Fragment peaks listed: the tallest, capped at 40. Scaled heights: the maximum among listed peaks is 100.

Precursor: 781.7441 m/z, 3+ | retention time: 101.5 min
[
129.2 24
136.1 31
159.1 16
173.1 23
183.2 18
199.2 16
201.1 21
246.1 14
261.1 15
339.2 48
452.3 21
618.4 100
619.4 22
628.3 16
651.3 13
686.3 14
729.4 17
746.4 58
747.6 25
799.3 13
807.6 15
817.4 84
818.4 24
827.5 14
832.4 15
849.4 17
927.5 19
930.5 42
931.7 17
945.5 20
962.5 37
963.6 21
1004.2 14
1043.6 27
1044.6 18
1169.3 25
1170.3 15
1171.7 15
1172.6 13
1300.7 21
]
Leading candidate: NADGSIQYLPIQLLAQPTAACR, 90%
Molecular formula: C102H167N29O32S; Monoisotopic mass: 2342.2053 Da; Mass error: +2.2 ppm; Explained intensity: 65%; Bond coverage: 8 of 21; Protein match: Unconventional myosin-IXb (Myo9b, Q9QY06); Residues: 113-134; Neutral mass: 2342.210 Da; Residues whose order the peaks leave open: N1-Q7, L9-I11, P17-R22
Identified fragments: 136.1 is imm Y, 261.1 is y2-NH3 or y5^2, 618.4 is y6, 619.4 is y6 isotope, 651.3 is b12^2, 686.3 is b7, 729.4 is y7-NH3, 746.4 is y7, 747.6 is y7 isotope, 799.3 is b15^2 or y8-H2O, 817.4 is y8, 818.4 is y8 isotope, 832.4 is b8-NH3, 849.4 is b8, 930.5 is y9, 931.7 is y9 isotope, 945.5 is b9-NH3, 962.5 is b9 or b18^2, 1043.6 is y10, 1044.6 is y10 isotope, 1171.7 is y11, 1300.7 is b12

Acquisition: Sample origin: Mus musculus. The enzyme used for digestion was trypsin. Spectra from Orbitrap Fusion, fragmentation method HCD. MS2 resolution: low (0.5 m/z tolerance).